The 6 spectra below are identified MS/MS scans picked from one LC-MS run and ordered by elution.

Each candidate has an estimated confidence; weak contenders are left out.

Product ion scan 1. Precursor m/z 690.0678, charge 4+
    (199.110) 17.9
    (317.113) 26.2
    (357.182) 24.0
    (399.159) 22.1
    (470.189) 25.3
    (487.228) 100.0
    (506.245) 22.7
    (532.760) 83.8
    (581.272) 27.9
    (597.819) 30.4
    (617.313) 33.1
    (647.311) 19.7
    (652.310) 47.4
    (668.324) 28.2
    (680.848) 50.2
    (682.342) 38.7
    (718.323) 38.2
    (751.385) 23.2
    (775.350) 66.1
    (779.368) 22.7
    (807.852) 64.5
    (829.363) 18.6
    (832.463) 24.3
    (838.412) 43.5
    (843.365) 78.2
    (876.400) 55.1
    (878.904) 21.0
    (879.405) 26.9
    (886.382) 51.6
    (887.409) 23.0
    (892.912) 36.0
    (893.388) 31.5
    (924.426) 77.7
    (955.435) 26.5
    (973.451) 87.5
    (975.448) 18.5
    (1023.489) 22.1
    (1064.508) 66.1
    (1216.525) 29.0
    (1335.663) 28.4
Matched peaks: [(506.245, "y4"), (718.323, "y6 +PD"), (775.350, "y7 +G"), (876.400, "y8 +T"), (973.451, "y9 +P"), (487.228, "y9²⁺"), (1216.525, "b11"), (807.852, "b15²⁺"), (843.365, "b16²⁺ +A"), (892.912, "b17²⁺ +V"), (955.435, "y9-H2O"), (975.448, "y19-H2O²⁺"), (399.159, "internal PGED")]
Candidates:
1. SSEKNEDFAAHPGEDAVPTGPDC(cam)QAK 0.90
Modified residues: carbamidomethylation on C23
Molecular formula: C114H173N33O45S
Calculated monoisotopic mass: 2756.1984 Da
Bonds covered: 8 of 25
Protein: A-kinase anchor protein 12 (AKAP12, Q02952)
Protein positions: 1457-1482

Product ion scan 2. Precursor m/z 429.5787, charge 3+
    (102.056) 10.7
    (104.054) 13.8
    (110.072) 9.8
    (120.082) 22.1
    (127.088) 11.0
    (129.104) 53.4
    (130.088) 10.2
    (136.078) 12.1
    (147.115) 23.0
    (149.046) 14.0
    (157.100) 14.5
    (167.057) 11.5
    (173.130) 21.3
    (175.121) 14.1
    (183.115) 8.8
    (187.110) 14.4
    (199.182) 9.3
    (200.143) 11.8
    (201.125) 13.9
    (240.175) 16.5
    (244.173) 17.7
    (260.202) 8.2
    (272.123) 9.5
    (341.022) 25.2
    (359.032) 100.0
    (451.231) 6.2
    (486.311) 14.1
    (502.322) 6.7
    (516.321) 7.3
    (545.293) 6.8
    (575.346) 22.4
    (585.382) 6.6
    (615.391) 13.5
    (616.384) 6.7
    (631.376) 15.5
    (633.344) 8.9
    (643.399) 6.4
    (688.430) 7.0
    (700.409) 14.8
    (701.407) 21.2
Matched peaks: [(147.115, "y1 +K"), (260.202, "y2 +L"), (502.322, "y4 +EI"), (631.376, "y5 +E"), (129.104, "y1-H2O"), (130.088, "y1-NH3"), (102.056, "immonium E"), (104.054, "immonium M")]
Candidates:
1. KTPPTMEEILK 0.90
Modified residues: none
Molecular formula: C57H99N13O18S
Calculated monoisotopic mass: 1285.6952 Da
Bonds covered: 4 of 10
Protein: NADH dehydrogenase [ubiquinone] 1 alpha subcomplex assembly factor 2 (NDUFAF2, Q8N183)
Protein positions: 80-90

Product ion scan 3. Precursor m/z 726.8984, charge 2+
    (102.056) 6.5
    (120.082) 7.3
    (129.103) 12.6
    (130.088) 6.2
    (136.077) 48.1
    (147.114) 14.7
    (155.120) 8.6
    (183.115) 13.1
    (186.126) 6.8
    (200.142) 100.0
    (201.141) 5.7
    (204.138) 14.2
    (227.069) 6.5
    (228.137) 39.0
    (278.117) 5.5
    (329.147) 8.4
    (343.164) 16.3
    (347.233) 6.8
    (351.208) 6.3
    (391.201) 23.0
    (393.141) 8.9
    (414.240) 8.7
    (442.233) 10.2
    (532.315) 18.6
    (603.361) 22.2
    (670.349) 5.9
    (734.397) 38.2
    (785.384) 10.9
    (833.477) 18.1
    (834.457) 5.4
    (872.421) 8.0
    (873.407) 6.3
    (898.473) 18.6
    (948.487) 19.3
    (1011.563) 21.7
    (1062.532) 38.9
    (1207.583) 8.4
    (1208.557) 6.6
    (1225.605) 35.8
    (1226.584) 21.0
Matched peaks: [(147.114, "y1 +K"), (670.349, "y6"), (785.384, "y7 +D"), (898.473, "y8 +L"), (1011.563, "y9 +L"), (343.164, "b3 +LDN"), (442.233, "b4 +V"), (129.103, "y1-H2O"), (130.088, "y1-NH3"), (414.240, "a4"), (102.056, "immonium E")]
Candidates:
1. LDNVLLDSEGHIK 0.98
Modified residues: none
Molecular formula: C63H105N17O22
Calculated monoisotopic mass: 1451.7620 Da
Bonds covered: 6 of 12
Protein: Protein kinase C iota type (PRKCI, P41743)
Protein positions: 381-393

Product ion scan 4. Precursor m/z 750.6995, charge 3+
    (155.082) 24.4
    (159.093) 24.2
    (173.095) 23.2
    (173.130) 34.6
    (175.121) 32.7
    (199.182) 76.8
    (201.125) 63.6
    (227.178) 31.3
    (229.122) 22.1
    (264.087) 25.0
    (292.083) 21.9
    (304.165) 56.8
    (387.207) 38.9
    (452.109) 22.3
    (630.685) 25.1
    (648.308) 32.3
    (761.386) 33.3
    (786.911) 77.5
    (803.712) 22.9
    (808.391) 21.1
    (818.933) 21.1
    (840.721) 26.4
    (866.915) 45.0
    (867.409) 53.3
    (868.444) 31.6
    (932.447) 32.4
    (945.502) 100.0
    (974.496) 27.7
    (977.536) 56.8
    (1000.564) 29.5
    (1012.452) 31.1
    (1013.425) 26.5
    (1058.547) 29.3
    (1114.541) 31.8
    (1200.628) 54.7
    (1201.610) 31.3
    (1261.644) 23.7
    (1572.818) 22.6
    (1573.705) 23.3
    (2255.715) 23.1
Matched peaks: [(175.121, "y1 +R"), (304.165, "y2 +E"), (1261.644, "y10"), (1572.818, "y13 +PVD"), (786.911, "y13²⁺"), (866.915, "y14²⁺ +C(cam)"), (932.447, "y15²⁺ +M"), (1012.452, "y16²⁺ +C(cam)"), (227.178, "b2 +LL"), (387.207, "b3 +C(cam)"), (199.182, "a2"), (867.409, "y14²⁺ M+1")]
Candidates:
1. LLC(cam)MC(cam)PVDFHGIFQLDER 0.90
Modified residues: carbamidomethylation on C3 and carbamidomethylation on C5
Molecular formula: C99H152N26O28S3
Calculated monoisotopic mass: 2249.0432 Da
Bonds covered: 7 of 17
Protein: Phosphatidylinositol 4-kinase alpha (PI4KA, P42356)
Protein positions: 56-73

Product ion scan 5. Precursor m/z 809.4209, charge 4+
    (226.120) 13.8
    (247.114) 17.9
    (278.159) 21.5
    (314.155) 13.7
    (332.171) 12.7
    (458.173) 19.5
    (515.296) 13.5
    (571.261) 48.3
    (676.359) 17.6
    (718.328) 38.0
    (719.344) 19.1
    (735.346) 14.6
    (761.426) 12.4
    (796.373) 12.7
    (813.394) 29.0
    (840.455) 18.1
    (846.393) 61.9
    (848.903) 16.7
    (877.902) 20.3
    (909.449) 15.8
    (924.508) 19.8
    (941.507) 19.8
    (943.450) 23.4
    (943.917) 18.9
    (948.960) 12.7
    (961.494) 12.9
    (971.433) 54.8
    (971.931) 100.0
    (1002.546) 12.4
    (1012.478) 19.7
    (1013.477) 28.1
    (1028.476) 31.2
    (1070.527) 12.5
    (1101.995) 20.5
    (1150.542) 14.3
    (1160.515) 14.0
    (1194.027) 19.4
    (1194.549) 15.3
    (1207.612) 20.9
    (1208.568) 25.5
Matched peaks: [(1013.477, "y8"), (1150.542, "y9 +H"), (813.394, "y13²⁺"), (848.903, "y14²⁺ +A"), (948.960, "y16²⁺ +TV"), (840.455, "b8"), (941.507, "b9 +T")]
Candidates:
1. VMASPLQITPQTATVAFDNVHFEYIEGQK 0.90
Modified residues: none
Molecular formula: C146H224N36O45S
Calculated monoisotopic mass: 3233.6067 Da
Bonds covered: 7 of 28
Protein: Iron-sulfur clusters transporter ABCB7, mitochondrial (ABCB7, O75027)
Protein positions: 458-486

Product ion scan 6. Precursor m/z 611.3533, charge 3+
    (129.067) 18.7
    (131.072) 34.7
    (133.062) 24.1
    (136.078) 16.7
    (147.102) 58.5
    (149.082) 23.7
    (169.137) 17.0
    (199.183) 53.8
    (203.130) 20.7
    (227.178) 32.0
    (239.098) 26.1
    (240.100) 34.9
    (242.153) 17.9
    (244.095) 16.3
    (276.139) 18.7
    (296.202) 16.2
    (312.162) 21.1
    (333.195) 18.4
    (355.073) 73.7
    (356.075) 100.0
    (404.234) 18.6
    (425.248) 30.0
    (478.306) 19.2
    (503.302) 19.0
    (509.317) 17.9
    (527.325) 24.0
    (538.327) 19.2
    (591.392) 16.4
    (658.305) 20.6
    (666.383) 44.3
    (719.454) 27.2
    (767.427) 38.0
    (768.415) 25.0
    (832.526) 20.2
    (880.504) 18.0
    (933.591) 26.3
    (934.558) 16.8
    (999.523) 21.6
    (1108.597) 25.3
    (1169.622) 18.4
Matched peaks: [(478.306, "y4"), (591.392, "y5 +L"), (296.202, "y5²⁺"), (719.454, "y6 +Q"), (832.526, "y7 +I"), (933.591, "y8 +T"), (658.305, "b6"), (240.100, "b2-H2O")]
Candidates:
1. EQLSEALQTIQLFLAK 0.90
Modified residues: none
Molecular formula: C83H138N20O26
Calculated monoisotopic mass: 1831.0091 Da
Bonds covered: 6 of 15
Protein: Dystonin (DST, Q03001)
Protein positions: 1486-1501

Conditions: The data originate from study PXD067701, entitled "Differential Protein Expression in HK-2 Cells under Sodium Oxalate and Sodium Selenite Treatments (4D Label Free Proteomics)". The analysed material came from Homo sapiens. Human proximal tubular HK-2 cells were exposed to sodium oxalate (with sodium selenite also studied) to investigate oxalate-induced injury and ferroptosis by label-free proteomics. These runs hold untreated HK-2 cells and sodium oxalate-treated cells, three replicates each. Sample conditions: strain: HK-2; material: cells. Proteins were subjected to digestion with trypsin. MS/MS on Q Exactive, fragmentation by HCD.